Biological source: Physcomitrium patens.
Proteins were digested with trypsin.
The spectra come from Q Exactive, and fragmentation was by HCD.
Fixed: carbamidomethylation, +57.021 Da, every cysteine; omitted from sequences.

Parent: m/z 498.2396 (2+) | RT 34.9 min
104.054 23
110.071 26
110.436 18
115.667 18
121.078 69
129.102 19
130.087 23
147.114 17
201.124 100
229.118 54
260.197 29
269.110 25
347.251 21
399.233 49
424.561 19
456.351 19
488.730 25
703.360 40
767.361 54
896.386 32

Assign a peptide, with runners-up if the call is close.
{"VESSM(+15.99)ADLK": "99%"}

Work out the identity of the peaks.
104.05 Imm-M, 129.10 y1-H2O, 130.09 y1-NH3, 147.11 y1, 201.12 a2, 229.12 b2, 260.20 y2, 703.36 y7-CH4SO, 767.36 y7

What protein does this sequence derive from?
Major facilitator superfamily (MFS) profile domain-containing protein (LOC112277325, A9SWL4), residues 312 to 320.

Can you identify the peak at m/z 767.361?
That's y7 at m/z 767.361, in other words the last 7 residues (SSMADLK), charge 1+.